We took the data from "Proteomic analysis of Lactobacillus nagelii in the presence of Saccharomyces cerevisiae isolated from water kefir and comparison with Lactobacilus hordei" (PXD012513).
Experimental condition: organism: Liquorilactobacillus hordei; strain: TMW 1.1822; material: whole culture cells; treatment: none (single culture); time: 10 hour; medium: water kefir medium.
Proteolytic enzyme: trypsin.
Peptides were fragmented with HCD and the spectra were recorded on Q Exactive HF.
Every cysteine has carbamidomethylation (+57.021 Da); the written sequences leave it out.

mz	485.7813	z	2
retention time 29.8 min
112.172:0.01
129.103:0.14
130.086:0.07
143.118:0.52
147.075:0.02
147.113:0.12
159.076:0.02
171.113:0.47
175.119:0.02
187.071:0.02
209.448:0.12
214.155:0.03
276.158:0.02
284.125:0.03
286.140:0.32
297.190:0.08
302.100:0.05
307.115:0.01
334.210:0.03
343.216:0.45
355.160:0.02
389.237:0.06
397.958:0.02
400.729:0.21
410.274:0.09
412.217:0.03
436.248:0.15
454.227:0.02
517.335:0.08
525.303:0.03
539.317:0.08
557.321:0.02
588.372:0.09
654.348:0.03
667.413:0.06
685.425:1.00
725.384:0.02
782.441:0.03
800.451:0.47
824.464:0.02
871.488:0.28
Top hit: VADPAKLEK (0.99)
Chemical formula: C43H75N11O14
Calculated monoisotopic mass: 969.5495 Da
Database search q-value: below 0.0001
Species: Liquorilactobacillus hordei
Measured neutral mass: 969.548 Da
Residues the ladder does not order: none
Fragment annotation: 129.103 y1-H2O, 130.086 y1-NH3, 143.118 a2, 147.113 y1, 159.076 AD-CO internal, 171.113 b2, 187.071 AD internal, 276.158 y2, 284.125 ADP internal, 286.140 b3, 297.190 PAK internal, 334.210 y6-H2O 2+, 343.216 y6 2+, 355.160 ADPA internal, 389.237 y3, 400.729 y7 2+, 410.274 PAKL internal, 412.217 DPAK internal, 436.248 y8 2+, 454.227 b5, 517.335 y4, 539.317 PAKLE internal, 588.372 y5, 667.413 y6-H2O, 685.425 y6, 782.441 y7-H2O, 800.451 y7, 871.488 y8